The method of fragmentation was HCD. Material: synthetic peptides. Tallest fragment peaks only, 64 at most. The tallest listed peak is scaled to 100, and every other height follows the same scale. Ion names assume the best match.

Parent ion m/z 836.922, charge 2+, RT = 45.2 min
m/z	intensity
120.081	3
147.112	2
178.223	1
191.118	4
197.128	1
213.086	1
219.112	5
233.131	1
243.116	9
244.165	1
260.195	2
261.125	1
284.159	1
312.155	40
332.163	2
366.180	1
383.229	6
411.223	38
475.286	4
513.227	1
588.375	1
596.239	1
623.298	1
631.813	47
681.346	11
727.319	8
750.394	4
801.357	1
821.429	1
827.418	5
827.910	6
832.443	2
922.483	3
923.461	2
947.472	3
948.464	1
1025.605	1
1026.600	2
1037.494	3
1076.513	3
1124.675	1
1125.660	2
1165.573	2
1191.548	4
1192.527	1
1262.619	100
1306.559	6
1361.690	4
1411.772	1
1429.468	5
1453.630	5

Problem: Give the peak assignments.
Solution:
750.394	y6
821.429	y7 +A
922.483	y8 +T
1037.494	y9 +D
1165.573	y10 +Q
1262.619	y11 +P
631.813	y11^2
1361.690	y12 +V
681.346	y12^2
213.086	b2 +DP
312.155	b3 +V
411.223	b4 +V
623.298	y11-NH3^2
284.159	a3
383.229	a4
827.910	parent-H2O^2
197.128	int(PV)
513.227	int(PQDTA)
120.081	imm F

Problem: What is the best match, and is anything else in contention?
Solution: DPVVPQDTAPLMFSR 99%

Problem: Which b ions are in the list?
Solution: b2, b3 and b4.

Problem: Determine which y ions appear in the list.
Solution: y6, y7, y8, y9, y10, y11 and y12.